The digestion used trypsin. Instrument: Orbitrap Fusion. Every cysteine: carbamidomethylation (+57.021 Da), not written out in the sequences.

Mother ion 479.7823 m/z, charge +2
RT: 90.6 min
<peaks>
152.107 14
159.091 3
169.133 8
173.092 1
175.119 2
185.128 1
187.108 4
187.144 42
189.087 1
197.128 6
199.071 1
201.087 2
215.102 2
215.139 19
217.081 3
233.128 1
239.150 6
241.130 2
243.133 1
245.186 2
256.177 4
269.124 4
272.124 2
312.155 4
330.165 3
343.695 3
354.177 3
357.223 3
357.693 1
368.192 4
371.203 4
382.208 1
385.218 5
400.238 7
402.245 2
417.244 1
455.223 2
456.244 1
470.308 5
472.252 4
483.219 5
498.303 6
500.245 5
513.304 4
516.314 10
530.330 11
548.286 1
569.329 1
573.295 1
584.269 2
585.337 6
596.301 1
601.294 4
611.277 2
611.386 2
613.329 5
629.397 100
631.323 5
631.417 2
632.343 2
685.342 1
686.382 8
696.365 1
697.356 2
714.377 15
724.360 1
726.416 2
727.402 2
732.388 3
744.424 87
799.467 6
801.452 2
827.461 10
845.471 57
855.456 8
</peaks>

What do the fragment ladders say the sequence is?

A neutral mass of 957.550 Da follows from the precursor at m/z 479.7823 with charge 2+.

Take water plus a proton (19.018) as the start and read the y series from the C-terminus:
y2 245.186: +226.168 = tentatively L/I + L/I
y4 530.330: +285.144 = maybe E + R, or V + W; order not shown
y5 629.397: +99.067 = V
y6 744.424: +115.027 = D
y7 845.471: +101.047 = T
Interval from the last y ion to the full peptide (MH+): 113.09 = L/I

With a proton (1.007) as the starting point, the b ladder from the N-terminus reads:
b2 215.139: +214.132 = maybe L/I + T; order not shown
b3 330.165: +115.026 = D
b5 585.337: +255.172 = maybe R + V; order not shown
b6 714.377: +129.040 = E
b7 827.461: +113.084 = L/I
Whole peptide (MH+, less water) minus the last b ion: 113.09 = L/I

From b 585.337, y 530.330 and the neutral mass: 156.10 = R

It matches LTDVRELI, which is 957.549 Da by calculation. The ladders do not distinguish L from I.

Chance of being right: 99%
Annotation:
ion	m/z
y2	245.186
y4	530.330
y5	629.397
y6	744.424
y7	845.471
b2	215.139
b3	330.165
b5	585.337
b6	714.377
b6 2+	357.693
b7	827.461
y4-NH3	513.304
y5-H2O	611.386
y6-H2O	726.416
y6-NH3	727.402
b2-H2O	197.128
b3-H2O	312.155
b6-H2O	696.365
b6-NH3	697.356
a2	187.144
a6	686.382
a7	799.467
internal DV-CO	187.108
internal TD-CO	189.087
internal TD-H2O	199.071
internal DV	215.102
internal TD	217.081
internal EL	243.133
internal VR	256.177
internal DVR	371.203
internal VRE	385.218
internal TDVR	472.252
internal VREL	498.303
internal DVRE	500.245